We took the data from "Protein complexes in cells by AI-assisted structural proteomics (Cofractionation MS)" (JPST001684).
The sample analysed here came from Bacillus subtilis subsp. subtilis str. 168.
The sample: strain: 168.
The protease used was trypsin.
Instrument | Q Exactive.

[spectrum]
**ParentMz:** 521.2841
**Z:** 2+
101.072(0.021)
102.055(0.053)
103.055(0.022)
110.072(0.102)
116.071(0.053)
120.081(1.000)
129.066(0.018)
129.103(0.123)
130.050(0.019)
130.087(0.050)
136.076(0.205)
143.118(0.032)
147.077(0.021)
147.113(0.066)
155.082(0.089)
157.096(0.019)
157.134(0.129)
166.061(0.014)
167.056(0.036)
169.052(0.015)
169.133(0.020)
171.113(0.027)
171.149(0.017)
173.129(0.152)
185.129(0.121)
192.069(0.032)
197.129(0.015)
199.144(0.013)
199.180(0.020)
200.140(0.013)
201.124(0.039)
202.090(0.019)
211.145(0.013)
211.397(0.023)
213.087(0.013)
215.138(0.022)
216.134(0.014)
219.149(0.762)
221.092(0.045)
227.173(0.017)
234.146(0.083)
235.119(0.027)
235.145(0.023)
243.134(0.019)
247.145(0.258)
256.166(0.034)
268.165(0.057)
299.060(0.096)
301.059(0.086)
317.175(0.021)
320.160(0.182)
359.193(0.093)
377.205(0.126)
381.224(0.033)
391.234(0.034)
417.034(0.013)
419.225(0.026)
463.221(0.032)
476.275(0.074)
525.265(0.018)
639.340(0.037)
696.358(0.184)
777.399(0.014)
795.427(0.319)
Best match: FVVGYVE[+14.0157]SK
Match probability: 0.90
PTMs: methylation on E7
Formula: C50H76N10O14
Bonds covered: 7 of 8
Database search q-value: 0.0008
From protein: Putative tRNA-binding protein YtpR (ytpR, O34943)
Protein positions: 96-104
Organism: Bacillus subtilis
Observed mass: 1040.554 Da
Order not fixed by the main ion series: F1-V2
Peaks accounted for:
147.113	y1
234.146	y2
377.205	y3
476.275	y4
639.340	y5
696.358	y6
795.427	y7
247.145	b2
129.103	y1-H2O
130.087	y1-NH3
216.134	y2-H2O
359.193	y3-H2O
219.149	a2
157.096	int. VG
171.149	int. VV-CO
199.144	int. VV
215.138	int. VE[+14.0157]-CO
221.092	int. GY
243.134	int. VE[+14.0157]
256.166	int. VVG
320.160	int. VGY
463.221	int. GYVE[+14.0157]
120.081	Imm-F
136.076	Imm-Y